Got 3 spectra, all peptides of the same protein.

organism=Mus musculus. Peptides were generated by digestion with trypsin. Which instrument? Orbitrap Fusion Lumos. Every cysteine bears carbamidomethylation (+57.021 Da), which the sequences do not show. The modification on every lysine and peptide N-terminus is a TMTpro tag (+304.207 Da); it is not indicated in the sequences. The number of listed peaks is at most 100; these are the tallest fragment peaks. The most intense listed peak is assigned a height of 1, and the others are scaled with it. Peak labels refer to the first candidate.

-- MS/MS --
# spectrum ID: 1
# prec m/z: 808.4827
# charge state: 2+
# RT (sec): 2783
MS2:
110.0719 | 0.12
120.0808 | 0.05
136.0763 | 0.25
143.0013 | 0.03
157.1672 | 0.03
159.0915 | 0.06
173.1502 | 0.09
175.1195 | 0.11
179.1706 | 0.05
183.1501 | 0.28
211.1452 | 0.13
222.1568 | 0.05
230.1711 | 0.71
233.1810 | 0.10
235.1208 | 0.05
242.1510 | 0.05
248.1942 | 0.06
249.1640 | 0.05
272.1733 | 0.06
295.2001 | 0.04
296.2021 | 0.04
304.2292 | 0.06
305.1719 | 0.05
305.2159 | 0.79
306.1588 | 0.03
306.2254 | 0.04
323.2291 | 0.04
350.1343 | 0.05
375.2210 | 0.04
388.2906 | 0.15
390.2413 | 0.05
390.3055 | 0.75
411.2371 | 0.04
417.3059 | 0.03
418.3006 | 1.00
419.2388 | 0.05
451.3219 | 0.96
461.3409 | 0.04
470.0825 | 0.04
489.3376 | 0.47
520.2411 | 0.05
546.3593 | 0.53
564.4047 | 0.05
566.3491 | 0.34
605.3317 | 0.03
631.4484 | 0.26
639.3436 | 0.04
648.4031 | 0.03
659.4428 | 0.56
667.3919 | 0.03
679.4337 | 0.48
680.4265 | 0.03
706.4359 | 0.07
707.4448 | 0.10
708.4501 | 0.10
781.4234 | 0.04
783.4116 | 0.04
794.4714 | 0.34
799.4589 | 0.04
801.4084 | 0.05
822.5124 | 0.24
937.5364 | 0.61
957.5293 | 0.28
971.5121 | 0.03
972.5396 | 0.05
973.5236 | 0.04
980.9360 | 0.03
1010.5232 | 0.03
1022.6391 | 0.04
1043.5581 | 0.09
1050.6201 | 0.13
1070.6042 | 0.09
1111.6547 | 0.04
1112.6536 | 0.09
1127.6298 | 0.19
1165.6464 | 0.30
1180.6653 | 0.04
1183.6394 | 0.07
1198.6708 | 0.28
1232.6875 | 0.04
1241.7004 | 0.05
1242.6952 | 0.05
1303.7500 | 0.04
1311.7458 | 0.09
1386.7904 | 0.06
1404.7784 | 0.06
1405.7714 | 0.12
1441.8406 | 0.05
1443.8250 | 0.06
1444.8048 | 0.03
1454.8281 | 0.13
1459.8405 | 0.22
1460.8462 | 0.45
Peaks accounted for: [(451.3219, "y1 +K"), (566.3491, "y2 +D"), (679.4337, "y3 +L"), (957.5293, "y5 +YD"), (1070.6042, "y6 +L"), (1127.6298, "y7 +G"), (1198.6708, "y8 +A"), (418.3006, "b1 +I"), (489.3376, "b2 +A"), (546.3593, "b3 +G"), (659.4428, "b4 +L"), (822.5124, "b5 +Y"), (937.5364, "b6 +D"), (1050.6201, "b7 +L"), (1165.6464, "b8 +D"), (1180.6653, "y8-H2O"), (390.3055, "a1"), (461.3409, "a2"), (631.4484, "a4"), (242.1510, "int AGL"), (136.0763, "immonium Y"), (305.2159, "tag ion")]
Putative peptide: IAGLYDLDK (firm, 99%)

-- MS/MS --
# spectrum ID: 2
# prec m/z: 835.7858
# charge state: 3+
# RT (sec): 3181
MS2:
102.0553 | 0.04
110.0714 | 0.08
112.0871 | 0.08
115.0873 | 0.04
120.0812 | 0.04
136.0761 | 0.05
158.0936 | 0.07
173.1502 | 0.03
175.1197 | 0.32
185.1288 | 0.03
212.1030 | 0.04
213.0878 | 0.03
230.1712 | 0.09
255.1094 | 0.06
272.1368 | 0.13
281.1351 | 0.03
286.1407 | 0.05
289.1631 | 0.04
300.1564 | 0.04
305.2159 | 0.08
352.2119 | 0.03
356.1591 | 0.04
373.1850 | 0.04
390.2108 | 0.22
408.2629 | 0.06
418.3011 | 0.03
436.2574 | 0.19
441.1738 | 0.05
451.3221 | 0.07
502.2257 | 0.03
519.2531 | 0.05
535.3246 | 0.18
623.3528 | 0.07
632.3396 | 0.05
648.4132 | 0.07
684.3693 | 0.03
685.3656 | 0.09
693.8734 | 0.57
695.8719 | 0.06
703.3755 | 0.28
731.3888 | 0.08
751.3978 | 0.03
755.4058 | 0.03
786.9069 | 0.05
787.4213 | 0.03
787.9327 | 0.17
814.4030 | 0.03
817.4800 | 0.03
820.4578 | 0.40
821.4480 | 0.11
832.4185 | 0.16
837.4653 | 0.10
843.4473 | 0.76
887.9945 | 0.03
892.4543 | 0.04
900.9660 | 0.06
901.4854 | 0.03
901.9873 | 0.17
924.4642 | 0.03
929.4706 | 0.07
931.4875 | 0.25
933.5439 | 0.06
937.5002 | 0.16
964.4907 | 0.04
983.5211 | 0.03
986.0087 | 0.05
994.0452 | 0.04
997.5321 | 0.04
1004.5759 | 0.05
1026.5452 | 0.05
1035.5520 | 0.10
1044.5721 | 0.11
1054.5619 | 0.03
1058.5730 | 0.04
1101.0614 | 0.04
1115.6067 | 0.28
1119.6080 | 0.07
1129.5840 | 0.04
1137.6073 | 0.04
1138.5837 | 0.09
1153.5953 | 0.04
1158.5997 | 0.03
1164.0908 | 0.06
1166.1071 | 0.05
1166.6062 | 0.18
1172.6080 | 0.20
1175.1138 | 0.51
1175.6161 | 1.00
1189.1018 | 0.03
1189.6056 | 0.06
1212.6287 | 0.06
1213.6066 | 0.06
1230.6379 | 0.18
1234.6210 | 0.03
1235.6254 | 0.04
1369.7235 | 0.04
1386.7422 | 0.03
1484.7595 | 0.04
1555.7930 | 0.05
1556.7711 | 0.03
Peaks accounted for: [(175.1197, "y1 +R"), (289.1631, "y2 +N"), (390.2108, "y3 +T"), (519.2531, "y4 +E"), (632.3396, "y5 +L"), (703.3755, "y6 +A"), (832.4185, "y7 +E"), (931.4875, "y8 +V"), (1044.5721, "y9 +I"), (1115.6067, "y10 +A"), (1230.6379, "y11 +D"), (1386.7422, "y12 +R"), (693.8734, "y12++"), (786.9069, "y14++ +AD"), (843.4473, "y15++ +I"), (900.9660, "y16++ +D"), (929.4706, "y17++ +G"), (986.0087, "y18++ +L"), (1035.5520, "y19++ +V"), (436.2574, "b1 +M"), (535.3246, "b2 +V"), (648.4132, "b3 +L"), (820.4578, "b5 +GD"), (933.5439, "b6 +I"), (1004.5759, "b7 +A"), (1119.6080, "b8 +D"), (695.8719, "b10++ +RD"), (731.3888, "b11++ +A"), (787.9327, "b12++ +I"), (837.4653, "b13++ +V"), (901.9873, "b14++ +E"), (937.5002, "b15++ +A"), (994.0452, "b16++ +L"), (1058.5730, "b17++ +E"), (1166.1071, "b19++ +TN"), (158.0936, "y1-NH3"), (272.1368, "y2-NH3"), (373.1850, "y3-NH3"), (502.2257, "y4-NH3"), (685.3656, "y6-H2O"), (814.4030, "y7-H2O"), (1212.6287, "y11-H2O"), (1213.6066, "y11-NH3"), (1369.7235, "y12-NH3"), (892.4543, "y16-NH3++"), (408.2629, "a1"), (185.1288, "int IA"), (286.1407, "int LGD"), (300.1564, "int DIA"), (102.0553, "immonium E"), (112.0871, "immonium R-NH3"), (305.2159, "tag ion")]
Putative peptide: MVLGDIADRDAIVEALETNR (firm, 99%)

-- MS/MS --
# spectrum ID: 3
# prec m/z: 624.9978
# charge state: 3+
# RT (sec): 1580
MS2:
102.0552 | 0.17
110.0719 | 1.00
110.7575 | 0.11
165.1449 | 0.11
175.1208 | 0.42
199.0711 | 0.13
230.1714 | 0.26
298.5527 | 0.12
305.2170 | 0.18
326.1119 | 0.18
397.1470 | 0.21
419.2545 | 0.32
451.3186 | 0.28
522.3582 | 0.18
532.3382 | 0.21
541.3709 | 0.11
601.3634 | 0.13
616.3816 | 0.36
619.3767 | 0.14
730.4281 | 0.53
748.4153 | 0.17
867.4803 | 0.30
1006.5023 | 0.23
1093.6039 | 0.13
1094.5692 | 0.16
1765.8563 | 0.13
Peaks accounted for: [(175.1208, "y1 +R"), (616.3816, "y5"), (730.4281, "y6 +N"), (867.4803, "y7 +H"), (419.2545, "b1 +N"), (532.3382, "b2 +L"), (619.3767, "b3 +S"), (748.4153, "b4 +E"), (1006.5023, "b6 +EE"), (601.3634, "b3-H2O"), (102.0552, "immonium E"), (110.0719, "immonium H"), (305.2170, "tag ion")]
Putative peptide: NLSEEEHNSIIQR (firm, 99%)

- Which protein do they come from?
  SNF-related serine/threonine-protein kinase (Snrk, Q8VDU5).

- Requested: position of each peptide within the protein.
  IAGLYDLDK (12-20), NLSEEEHNSIIQR (289-301), MVLGDIADRDAIVEALETNR (302-321).

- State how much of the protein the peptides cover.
  42 of 748 residues; coverage 6%.